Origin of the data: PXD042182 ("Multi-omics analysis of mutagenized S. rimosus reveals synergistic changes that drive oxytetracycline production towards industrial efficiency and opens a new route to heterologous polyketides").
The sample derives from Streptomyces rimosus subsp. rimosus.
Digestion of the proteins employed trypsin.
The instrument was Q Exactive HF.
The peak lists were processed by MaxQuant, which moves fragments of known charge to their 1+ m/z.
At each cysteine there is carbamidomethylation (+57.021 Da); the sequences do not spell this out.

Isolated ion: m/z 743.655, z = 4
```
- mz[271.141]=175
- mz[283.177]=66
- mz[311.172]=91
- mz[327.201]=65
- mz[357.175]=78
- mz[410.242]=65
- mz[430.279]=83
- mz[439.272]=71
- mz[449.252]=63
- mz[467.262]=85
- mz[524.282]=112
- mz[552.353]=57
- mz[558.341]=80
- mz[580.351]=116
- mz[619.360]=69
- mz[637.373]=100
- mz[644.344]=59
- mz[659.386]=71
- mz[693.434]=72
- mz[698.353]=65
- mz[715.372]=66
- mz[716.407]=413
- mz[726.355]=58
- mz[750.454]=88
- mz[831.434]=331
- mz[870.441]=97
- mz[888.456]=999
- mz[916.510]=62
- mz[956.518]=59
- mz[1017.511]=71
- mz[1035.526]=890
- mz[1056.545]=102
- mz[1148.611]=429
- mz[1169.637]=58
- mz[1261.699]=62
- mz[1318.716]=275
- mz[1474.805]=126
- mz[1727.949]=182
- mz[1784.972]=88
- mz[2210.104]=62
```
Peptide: GNVASIGYGLAAIGPGVGVGIIFGN(deam)GTQALAR
Posterior probability: 90%
Modified residues: deamidation on N25
Formula: C133H215N37O40
Theoretical neutral mass: 2970.5927 Da
Intensity explained: 80%
Protein match: ATP synthase subunit c (atpE, A0ABY3Z047)
Residues: 13-44
Organism: Streptomyces rimosus
Residues whose order the peaks leave open: G1-V3, A4-I13, P15-V17, G18-V19, A29-R32
What each peak is: 430.279 y4, 558.341 y5 +Q, 659.386 y6 +T, 716.407 y7 +G, 831.434 y8 +N(deam), 888.456 y9 +G, 1035.526 y10 +F, 1148.611 y11 +I, 1261.699 y12 +I, 1318.716 y13 +G, 1474.805 y15 +GV, 1727.949 y18 +PGV, 1784.972 y19 +G, 271.141 b3 +GNV, 870.441 y9-H2O, 1017.511 y10-H2O, 524.282 b6-H2O, 1056.545 b12-H2O, 1169.637 b13-H2O, 311.172 internal-GPGV, 327.201 internal-GVGI, 410.242 internal-PGVGV, 467.262 internal-PGVGVG